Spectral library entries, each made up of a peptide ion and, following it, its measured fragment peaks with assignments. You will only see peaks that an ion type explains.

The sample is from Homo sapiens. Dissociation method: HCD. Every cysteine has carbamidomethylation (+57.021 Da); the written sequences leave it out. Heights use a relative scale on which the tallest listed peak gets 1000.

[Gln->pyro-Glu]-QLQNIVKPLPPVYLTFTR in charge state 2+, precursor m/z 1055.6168
1303.753 ... 1000 = y11
580.314 ... 837 = b5
467.229 ... 573 = b4
1093.613 ... 330 = y9
552.319 ... 306 = a5
353.185 ... 249 = b3
1431.848 ... 219 = y12
1530.918 ... 140 = y13
439.233 ... 116 = a4
243.111 ... 113 = int(QN)
679.383 ... 109 = b6
716.428 ... 104 = y12++
547.311 ... 66 = y9++
662.357 ... 57 = b6-NH3
200.141 ... 41 = int(NI-CO)
225.125 ... 41 = b2
1017.620 ... 36 = b9
996.557 ... 34 = y8
228.172 ... 33 = int(VK)
450.202 ... 33 = b4-NH3
1206.700 ... 32 = y10
175.120 ... 30 = y1
197.130 ... 30 = a2
228.137 ... 29 = int(NI)
1047.104 ... 27 = prec-NH3++
524.287 ... 26 = y4
800.435 ... 26 = y6
904.532 ... 26 = b8
1076.588 ... 25 = y9-NH3
327.206 ... 23 = int(NIV)
339.241 ... 20 = int(KPL)
766.463 ... 20 = y13++ M+1
765.963 ... 19 = y13++
Conf.: 0.99

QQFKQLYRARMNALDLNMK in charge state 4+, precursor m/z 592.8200
804.436 ... 1000 = y7
620.313 ... 880 = y5
246.093 ... 685 = int(MN)
918.480 ... 602 = y8
733.398 ... 582 = y6
317.131 ... 460 = int(MNA)
505.286 ... 226 = y4
129.104 ... 161 = y1-H2O
392.199 ... 156 = y3
186.089 ... 150 = int(NA)
525.266 ... 114 = y9++
516.752 ... 100 = y9-NH3++
901.455 ... 96 = y8-NH3
278.156 ... 92 = y2
136.077 ... 92 = Y immonium
147.114 ... 87 = y1
218.098 ... 80 = int(MN-CO)
Conf.: 0.99

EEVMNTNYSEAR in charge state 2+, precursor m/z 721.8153
954.429 ... 1000 = y8
259.092 ... 876 = b2
1085.462 ... 702 = y9
840.387 ... 498 = y7
739.338 ... 397 = y6
340.151 ... 395 = b3-H2O
358.163 ... 350 = b3
462.231 ... 304 = y4
625.295 ... 281 = y5
937.403 ... 265 = y8-NH3
1184.544 ... 263 = y10
231.097 ... 237 = a2
241.081 ... 220 = b2-H2O
246.155 ... 217 = y2
1068.445 ... 159 = b9
534.724 ... 84 = y9-NH3++
375.197 ... 70 = y3
203.122 ... 63 = int(VM-CO)
246.091 ... 61 = int(MN)
489.202 ... 54 = b4
534.233 ... 53 = y9-H2O++
231.117 ... 50 = int(VM)
175.119 ... 43 = y1
Conf.: 0.99

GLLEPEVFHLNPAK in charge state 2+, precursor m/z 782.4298
1151.621 ... 1000 = y10
576.314 ... 504 = y10++
284.197 ... 407 = b3
243.134 ... 246 = int(LE)
171.113 ... 226 = b2
826.457 ... 172 = y7
315.202 ... 152 = y3
679.387 ... 151 = y6
723.381 ... 143 = int(PEVFHL)
1280.663 ... 139 = y11
143.118 ... 134 = a2
631.830 ... 129 = y11-H2O++
925.524 ... 98 = y8
542.330 ... 96 = y5
429.246 ... 90 = y4
227.102 ... 87 = int(EP)
385.244 ... 82 = a4
326.171 ... 77 = int(PEV)
413.239 ... 77 = b4
147.113 ... 76 = y1
610.296 ... 65 = int(PEVFH)
215.139 ... 62 = int(LE-CO)
1262.659 ... 61 = y11-H2O
1054.561 ... 59 = y9
1134.589 ... 56 = y10-NH3
129.102 ... 44 = y1-H2O
120.081 ... 42 = F immonium
809.423 ... 37 = y7-NH3
1249.659 ... 35 = b11
199.108 ... 34 = int(EP-CO)
1133.604 ... 32 = y10-H2O
Conf.: 0.99